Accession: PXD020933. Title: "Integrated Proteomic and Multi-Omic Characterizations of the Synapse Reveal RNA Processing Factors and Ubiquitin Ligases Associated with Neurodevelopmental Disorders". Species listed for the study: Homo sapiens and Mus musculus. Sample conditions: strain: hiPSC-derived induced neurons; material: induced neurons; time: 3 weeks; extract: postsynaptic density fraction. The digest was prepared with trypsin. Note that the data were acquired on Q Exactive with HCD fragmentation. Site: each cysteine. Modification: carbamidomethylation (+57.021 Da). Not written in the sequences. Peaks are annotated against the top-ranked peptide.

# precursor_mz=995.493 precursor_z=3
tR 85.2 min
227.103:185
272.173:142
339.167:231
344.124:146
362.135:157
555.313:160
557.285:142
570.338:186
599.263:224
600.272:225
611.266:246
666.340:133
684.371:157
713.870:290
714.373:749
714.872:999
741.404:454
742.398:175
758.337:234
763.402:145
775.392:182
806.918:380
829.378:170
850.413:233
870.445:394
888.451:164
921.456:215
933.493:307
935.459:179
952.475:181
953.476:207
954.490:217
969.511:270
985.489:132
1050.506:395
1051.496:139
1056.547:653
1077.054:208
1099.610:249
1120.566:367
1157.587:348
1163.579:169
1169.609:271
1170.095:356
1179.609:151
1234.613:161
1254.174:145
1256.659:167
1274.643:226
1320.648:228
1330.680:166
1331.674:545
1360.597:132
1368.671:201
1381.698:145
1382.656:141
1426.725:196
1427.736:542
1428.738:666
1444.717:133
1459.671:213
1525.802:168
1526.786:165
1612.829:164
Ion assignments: 570.338 = y_5+, 684.371 = y_6+ +N, 741.404 = y_7+ +G, 870.445 = y_8+ +E, 969.511 = y_9+ +V, 1056.547 = y_10+ +S, 1169.609 = y_11+ +I, 1256.659 = y_12+ +S, 1428.738 = y_14+ +TA, 714.872 = y_14++, 1525.802 = y_15+ +P, 763.402 = y_15++, 985.489 = y_19++, 1360.597 = b_11+, 1459.671 = b_12+ +V, 952.475 = y_9-NH3+, 953.476 = y_9-NH3+ M+1
Candidate peptides:
1. LDLW[Dioxidation]NLNNDTEVPTASISVEGNPALNR | 35%